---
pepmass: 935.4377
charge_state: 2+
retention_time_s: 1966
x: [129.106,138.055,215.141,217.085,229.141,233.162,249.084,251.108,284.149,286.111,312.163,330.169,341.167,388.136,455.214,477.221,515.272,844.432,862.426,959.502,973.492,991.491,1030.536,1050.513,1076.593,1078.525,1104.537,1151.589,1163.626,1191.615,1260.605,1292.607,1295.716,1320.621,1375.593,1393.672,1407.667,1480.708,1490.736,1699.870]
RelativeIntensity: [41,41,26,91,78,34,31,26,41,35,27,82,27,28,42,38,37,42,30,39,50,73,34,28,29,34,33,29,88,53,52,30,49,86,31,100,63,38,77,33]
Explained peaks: 1393.67 -> y13; 217.09 -> b2; 1320.62 -> b12; 330.17 -> b3; 1490.74 -> b14-H2O; 991.49 -> b9; 1407.67 -> b13; 1191.62 -> b11; 973.49 -> b9-H2O; 1078.53 -> b10; 312.16 -> b3-H2O
Best hit: SELFGETARSIESTLDD
Assignment confidence: 0.99
Runners-up: none found
Formula: C78H124N20O33; Theoretical neutral mass: 1868.8640 Da; Precursor error: -1.7 ppm; Bond coverage: 8 of 16; From protein: Agrin (AGRN, O00468); Location: 1159-1175

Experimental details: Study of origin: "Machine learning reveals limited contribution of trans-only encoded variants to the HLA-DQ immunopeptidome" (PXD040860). Sample: Homo sapiens. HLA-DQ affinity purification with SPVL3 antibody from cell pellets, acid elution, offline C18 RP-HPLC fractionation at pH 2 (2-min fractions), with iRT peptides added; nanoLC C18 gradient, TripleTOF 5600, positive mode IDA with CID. The sample: run type: fraction series; strain: IHW09052; material: HLA-homozygous B lymphoblastoid cells; medium: RPMI with 15% fetal bovine serum and sodium pyruvate; extract: HLA-DQ-bound peptides (SPVL3 antibody affinity eluate); fraction: RP-HPLC fraction 24. The peptides under study were measured in the absence of a protease digestion step. Spectra were acquired on TripleTOF 5600.